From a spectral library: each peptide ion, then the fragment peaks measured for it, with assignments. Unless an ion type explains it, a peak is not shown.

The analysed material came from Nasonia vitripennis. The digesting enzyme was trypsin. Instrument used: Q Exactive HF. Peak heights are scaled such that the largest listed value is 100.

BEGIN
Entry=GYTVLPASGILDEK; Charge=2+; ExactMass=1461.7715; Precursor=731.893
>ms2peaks
1042.567;21 = y10
929.492;100 = y9
832.438;6 = y8
761.400;8 = y7
516.282;5 = b5-H2O
504.268;6 = y4
421.209;5 = b4
403.195;23 = b4-H2O
322.140;24 = b3
304.129;30 = b3-H2O
258.144;6 = y2-H2O
221.092;8 = b2
193.095;13 = a2
147.112;18 = y1
136.075;39 = Imm-Y
130.086;12 = y1-NH3
129.102;50 = y1-H2O
102.055;7 = Imm-E
END
Estimated probability: 99%

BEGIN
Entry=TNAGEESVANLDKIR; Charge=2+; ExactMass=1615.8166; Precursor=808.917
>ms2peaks
1401.736;29 = y13
1330.693;48 = y12
1273.673;17 = y11
1144.629;61 = y10
1126.611;9 = y10-H2O
1015.589;80 = y9
998.567;8 = y9-NH3
928.557;39 = y8
829.488;100 = y7
800.406;32 = prec-NH3++
799.910;18 = prec-H2O++
758.457;36 = y6
701.370;47 = y13++
665.851;24 = y12++
644.409;13 = y5
531.324;18 = y4
473.197;14 = b5
456.172;14 = b5-NH3
416.297;41 = y3
387.148;7 = int. AGEE
344.156;12 = b4
327.129;14 = b4-NH3
288.202;13 = y2
287.134;33 = b3
258.108;8 = int. AGE
216.097;77 = b2
199.071;7 = b2-NH3
187.071;8 = int. GE
175.119;32 = y1
129.066;11 = int. AG
END
Estimated probability: 99%

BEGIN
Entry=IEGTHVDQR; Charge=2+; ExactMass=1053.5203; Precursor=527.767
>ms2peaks
941.443;7 = y8
812.400;34 = y7
755.374;4 = y6
752.359;20 = b7
734.347;6 = b7-H2O
654.330;18 = y5
637.324;5 = b6
538.257;4 = b5
518.760;5 = prec-H2O++
517.272;17 = y4
471.223;14 = y8++
462.719;16 = y8-H2O++ isotope
462.219;15 = y8-H2O++
418.203;14 = y3
406.702;26 = y7++
352.160;13 = int. HVD
327.670;23 = y5++
303.177;100 = y2
286.147;5 = y2-NH3
243.133;29 = b2
215.139;29 = a2
175.119;16 = y1
110.071;20 = Imm-H
102.055;7 = Imm-E
86.097;82 = Imm-L/I
END
Estimated probability: 99%